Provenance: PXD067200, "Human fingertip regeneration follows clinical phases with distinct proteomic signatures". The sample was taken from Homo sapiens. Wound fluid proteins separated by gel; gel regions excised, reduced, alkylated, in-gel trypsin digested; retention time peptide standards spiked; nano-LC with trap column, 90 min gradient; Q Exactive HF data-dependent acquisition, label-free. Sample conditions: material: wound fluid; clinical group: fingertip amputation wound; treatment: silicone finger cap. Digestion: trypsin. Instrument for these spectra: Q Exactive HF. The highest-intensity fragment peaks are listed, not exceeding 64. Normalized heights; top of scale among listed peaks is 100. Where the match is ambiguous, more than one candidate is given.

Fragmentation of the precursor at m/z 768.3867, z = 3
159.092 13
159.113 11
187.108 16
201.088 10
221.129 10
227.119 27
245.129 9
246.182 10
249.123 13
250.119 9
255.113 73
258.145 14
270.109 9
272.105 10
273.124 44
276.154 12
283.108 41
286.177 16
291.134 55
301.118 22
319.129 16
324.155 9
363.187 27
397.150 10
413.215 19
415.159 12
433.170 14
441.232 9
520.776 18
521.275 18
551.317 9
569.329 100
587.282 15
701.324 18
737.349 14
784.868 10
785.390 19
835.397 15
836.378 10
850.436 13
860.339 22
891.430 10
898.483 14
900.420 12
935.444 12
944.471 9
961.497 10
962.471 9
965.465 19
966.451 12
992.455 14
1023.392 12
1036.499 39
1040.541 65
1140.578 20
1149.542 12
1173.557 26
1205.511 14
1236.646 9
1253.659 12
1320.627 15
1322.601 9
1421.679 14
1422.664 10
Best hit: GTEAAGAMFLEAIPM[+15.9949]S[+27.9949]IPPEVK
Conf.: 0.40
Could also be: something unlisted, 0.60
Peak labels: 569.329 y5+; 521.275 y9++; 1149.542 b12+; 246.182 y2+; 944.471 y8+; 270.109 b3-H2O+; 551.317 y5-H2O+